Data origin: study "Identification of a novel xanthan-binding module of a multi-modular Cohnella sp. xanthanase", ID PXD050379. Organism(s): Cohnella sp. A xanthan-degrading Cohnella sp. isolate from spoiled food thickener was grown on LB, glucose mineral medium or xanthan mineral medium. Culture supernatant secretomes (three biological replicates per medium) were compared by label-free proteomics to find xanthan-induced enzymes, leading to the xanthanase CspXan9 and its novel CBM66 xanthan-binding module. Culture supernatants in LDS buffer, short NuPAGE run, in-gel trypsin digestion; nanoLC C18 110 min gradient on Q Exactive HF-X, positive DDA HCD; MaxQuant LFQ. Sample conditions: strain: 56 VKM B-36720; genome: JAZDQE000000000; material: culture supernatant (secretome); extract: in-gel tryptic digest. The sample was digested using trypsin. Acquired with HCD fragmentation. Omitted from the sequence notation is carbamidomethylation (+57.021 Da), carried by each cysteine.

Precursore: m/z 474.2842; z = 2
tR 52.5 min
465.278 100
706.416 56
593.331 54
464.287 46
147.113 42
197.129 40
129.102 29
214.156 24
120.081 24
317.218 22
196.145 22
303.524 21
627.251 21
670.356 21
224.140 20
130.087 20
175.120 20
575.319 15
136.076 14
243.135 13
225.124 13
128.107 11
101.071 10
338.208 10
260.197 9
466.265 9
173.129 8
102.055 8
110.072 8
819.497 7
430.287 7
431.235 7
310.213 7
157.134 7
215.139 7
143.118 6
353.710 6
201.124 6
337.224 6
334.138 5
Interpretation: QLIEFGLK
How sure: secure, 99%
Alternative assignments: none
Modifications: none; Chemical formula: C45H74N10O12; Calculated monoisotopic mass: 946.5488 Da; Mass error: +5.4 ppm; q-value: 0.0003; Measured neutral mass: 946.554 Da; Stretches of unproven order: none
Fragment matches:
465.278 100 precursor-H2O++
706.416 56 y_6
593.331 54 y_5
464.287 46 y_4
147.113 42 y_1
197.129 40 unknown
129.102 29 y_1-H2O
214.156 24 a_2
120.081 24 imm. F
317.218 22 y_3
196.145 22 unknown
303.524 21 unknown
627.251 21 unknown
670.356 21 b_6-H2O
224.140 20 b_2-H2O
130.087 20 y_1-NH3
175.120 20 unknown
575.319 15 y_5-H2O
136.076 14 unknown
243.135 13 IE internal
225.124 13 b_2-NH3
128.107 11 unknown
101.071 10 a_1
338.208 10 b_3-NH3
260.197 9 y_2
466.265 9 b_4-H2O
173.129 8 unknown
102.055 8 imm. E
110.072 8 unknown
819.497 7 y_7
430.287 7 unknown
431.235 7 unknown
310.213 7 unknown
157.134 7 unknown
215.139 7 IE-CO internal
143.118 6 unknown
353.710 6 y_6++
201.124 6 unknown
337.224 6 b_3-H2O
334.138 5 EFG internal